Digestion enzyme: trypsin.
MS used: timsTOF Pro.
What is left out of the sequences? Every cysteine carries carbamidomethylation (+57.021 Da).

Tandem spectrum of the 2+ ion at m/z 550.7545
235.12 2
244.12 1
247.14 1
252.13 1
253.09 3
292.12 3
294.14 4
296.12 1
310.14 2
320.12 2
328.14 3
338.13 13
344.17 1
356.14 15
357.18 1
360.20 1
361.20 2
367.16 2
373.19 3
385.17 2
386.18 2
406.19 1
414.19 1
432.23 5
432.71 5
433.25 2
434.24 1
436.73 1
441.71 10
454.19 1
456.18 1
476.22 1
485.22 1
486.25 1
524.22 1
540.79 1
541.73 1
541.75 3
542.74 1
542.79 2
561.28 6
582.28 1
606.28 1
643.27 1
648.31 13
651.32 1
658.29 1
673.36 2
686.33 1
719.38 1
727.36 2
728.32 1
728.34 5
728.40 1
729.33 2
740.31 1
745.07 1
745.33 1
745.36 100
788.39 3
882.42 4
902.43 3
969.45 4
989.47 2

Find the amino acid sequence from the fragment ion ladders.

The neutral mass is 1099.494 Da for the 2+ precursor at m/z 550.7545.

Reading from the C-terminal end, the y series starts at water plus a proton (19.018):
y2 361.20: +342.18 = a gap (could be R + W, in either order)
y3 432.23: +71.03 = A
y4 561.28: +129.05 = E
y5 648.31: +87.03 = S
y6 745.36: +97.05 = P
y7 882.42: +137.06 = H
y8 969.45: +87.03 = S
From the last y ion to the whole peptide (MH+): 131.05 = M

b series, reading in from the N-terminus, initial value a proton (1.007):
b? 356.14: +355.13 = a gap (residues unknown)
b? 740.31: +384.17 = a gap (residues unknown)
End of the b ladder to MH+ - H2O: 342.18 = a gap (could be R + W, in either order)

From these steps alone: MSHPSEA[342.18].

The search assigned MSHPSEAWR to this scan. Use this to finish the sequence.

342.18 Da is WR, whose residues add up to 342.180.
Peptide mass: 1099.487 Da (calculated).

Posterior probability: 99%
Identified fragments:
361.20  y2 +WR
432.23  y3 +A
561.28  y4 +E
648.31  y5 +S
745.36  y6 +P
373.19  y6++
882.42  y7 +H
441.71  y7++
969.45  y8 +S
485.22  y8++
356.14  b3 +MSH
740.31  b7
344.17  y2-NH3
727.36  y6-H2O
728.34  y6-NH3
432.71  y7-H2O++
476.22  y8-H2O++
338.13  b3-H2O
328.14  a3
541.75  precursor-H2O++
235.12  int(HP)
385.17  int(PSEA)